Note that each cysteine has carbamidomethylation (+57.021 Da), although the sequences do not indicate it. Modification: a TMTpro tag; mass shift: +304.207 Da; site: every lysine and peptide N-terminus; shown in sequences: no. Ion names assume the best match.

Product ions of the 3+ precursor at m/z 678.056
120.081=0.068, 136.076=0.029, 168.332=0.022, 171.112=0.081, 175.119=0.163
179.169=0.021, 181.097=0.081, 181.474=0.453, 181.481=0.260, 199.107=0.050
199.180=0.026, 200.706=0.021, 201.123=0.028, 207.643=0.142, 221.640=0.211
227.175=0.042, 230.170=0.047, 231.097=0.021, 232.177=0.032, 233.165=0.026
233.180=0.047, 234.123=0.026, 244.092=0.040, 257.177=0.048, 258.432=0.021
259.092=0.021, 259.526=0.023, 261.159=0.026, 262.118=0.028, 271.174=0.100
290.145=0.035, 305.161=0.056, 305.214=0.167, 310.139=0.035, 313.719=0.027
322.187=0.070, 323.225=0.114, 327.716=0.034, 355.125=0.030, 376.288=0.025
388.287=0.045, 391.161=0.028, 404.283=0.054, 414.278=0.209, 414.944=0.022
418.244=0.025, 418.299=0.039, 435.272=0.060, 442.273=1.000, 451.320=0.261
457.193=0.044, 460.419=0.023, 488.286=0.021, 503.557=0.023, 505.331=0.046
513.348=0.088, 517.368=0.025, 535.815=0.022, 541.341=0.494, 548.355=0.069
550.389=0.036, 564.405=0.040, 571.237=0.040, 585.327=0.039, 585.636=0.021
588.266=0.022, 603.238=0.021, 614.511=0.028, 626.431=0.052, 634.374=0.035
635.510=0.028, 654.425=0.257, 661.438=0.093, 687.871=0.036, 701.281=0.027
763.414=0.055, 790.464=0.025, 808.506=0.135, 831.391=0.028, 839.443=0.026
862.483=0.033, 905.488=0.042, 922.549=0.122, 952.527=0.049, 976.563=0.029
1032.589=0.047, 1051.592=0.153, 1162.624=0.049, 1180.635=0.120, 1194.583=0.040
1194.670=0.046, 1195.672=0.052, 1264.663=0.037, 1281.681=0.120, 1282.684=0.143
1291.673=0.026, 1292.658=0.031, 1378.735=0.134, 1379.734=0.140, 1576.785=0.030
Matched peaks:
mz,ion
120.081,immonium F
171.112,internal PT-CO
175.119,y1
181.097,internal PT-H2O
199.107,internal PT
199.180,internal LL-CO
221.640,b1++
227.175,internal LL
231.097,internal TE
233.165,internal FL-CO
234.123,internal NF-CO
244.092,internal EN
259.092,internal EE
261.159,internal FL
262.118,internal NF
271.174,b2++
305.161,y2-NH3
305.214,tag ion
322.187,y2
327.716,b3++
391.161,internal ENF
414.278,a1
418.244,y3-NH3
435.272,y3
442.273,b1
457.193,internal PTEE
488.286,internal NFLL
513.348,a2
541.341,b2
548.355,y4
571.237,internal PTEEN
626.431,a3
654.425,b3
661.438,y5
808.506,y6
922.549,y7
1051.592,y8
1162.624,y9-H2O
1180.635,y9
1264.663,y10-NH3
1281.681,y10
1282.684,y10 isotope
1378.735,y11
1379.734,y11 isotope
Call: HVLPTEENFLLLFR
How sure: 0.99
Mods: only the fixed ones
Share of listed intensity explained: 63%
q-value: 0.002
Peptide ends: one end was not made by the enzyme

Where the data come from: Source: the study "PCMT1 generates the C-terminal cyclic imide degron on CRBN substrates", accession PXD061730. Species in the dataset: Homo sapiens and Mus musculus. Recorded for this sample: run type: fraction series; material: hippocampus; tmt channels: wild type and Crbn knockout mice (4 each); fraction: 4. Protein digestion was performed with trypsin. Mass spectrometer: Orbitrap Eclipse. Fragmentation method: HCD.